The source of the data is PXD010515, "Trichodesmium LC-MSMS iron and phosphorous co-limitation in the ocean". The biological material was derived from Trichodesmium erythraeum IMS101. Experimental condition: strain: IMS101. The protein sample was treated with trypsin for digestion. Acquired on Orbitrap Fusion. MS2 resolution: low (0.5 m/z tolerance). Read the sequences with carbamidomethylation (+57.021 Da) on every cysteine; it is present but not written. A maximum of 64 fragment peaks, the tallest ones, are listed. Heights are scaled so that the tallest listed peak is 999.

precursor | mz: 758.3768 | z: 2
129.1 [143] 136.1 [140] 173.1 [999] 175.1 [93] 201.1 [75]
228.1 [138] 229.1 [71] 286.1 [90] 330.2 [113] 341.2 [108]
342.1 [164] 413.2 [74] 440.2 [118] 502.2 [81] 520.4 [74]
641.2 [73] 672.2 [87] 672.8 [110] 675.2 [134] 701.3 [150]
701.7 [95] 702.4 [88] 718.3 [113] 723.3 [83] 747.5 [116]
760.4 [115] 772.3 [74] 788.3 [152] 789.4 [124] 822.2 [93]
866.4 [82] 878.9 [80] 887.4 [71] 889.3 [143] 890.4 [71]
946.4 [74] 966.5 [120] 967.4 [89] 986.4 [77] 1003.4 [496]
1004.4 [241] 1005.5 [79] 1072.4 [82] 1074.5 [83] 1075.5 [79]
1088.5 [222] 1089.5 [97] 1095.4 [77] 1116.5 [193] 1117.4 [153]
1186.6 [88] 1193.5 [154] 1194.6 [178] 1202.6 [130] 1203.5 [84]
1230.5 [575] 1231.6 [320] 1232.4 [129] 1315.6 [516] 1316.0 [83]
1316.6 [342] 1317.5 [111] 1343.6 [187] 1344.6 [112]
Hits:
  ERMEELTGGLNLPG (0.98)
Elemental formula: C63H106N18O23S; Calculated mass: 1514.7399 Da; Precursor error: -0.6 ppm; Intensity explained: 49%; Bond coverage: 7 of 13; Protein match: Nucleoid-associated protein Tery_4027 (Tery_4027, Q10XH9); Taxon: Trichodesmium erythraeum
Marked peaks:
173.1: y2+
675.2: b5+
788.3: b6+
889.3: b7+
946.4: b8+
1003.4: b9+
502.2: b9++
1116.5: b10+
1343.6: b12+
986.4: b9-NH3+
760.4: a6+
1088.5: a10+
1202.6: a11+
1315.6: a12+
286.1: y3+ or b2+
1230.5: y12+ or b11+
890.4: b7+ isotope
1004.4: b9+ isotope
1117.4: b10+ isotope
1344.6: b12+ isotope